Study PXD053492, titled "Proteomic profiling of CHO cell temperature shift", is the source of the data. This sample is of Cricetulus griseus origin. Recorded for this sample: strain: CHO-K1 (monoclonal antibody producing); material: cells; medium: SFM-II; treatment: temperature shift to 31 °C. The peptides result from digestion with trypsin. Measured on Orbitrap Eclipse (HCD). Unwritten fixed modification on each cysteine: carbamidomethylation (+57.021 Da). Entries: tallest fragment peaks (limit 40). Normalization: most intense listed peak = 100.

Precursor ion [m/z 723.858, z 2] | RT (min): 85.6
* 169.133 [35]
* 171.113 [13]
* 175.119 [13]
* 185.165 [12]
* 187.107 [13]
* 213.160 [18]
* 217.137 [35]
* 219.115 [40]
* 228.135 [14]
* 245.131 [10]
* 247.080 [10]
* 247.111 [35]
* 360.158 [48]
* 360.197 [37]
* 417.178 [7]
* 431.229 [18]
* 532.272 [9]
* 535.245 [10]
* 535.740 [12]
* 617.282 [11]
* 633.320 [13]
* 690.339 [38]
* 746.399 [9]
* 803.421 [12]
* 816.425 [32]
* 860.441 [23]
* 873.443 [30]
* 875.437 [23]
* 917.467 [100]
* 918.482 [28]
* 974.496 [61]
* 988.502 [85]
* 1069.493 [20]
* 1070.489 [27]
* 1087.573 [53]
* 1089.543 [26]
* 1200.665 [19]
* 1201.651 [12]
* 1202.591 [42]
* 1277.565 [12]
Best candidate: LMDVAGGLGTDELR
Probability correct: 0.90
Modified residues: none | Theoretical neutral mass: 1445.7184 Da | Cleavages seen: 10 of 13 | Neutral mass: 1445.701 Da | Order taken from the database: L1-M2, D11-L13
Assigned peaks:
y9: 917.467
y10: 988.502
y11: 1087.573
b3: 360.158
y12: 1202.591
y6: 690.339
a2: 217.137
y8: 860.441
int VAG: 228.135
int VA: 171.113
y1: 175.119
y5: 633.320
y7: 803.421
b2: 245.131
y4: 532.272
int MDVA: 417.178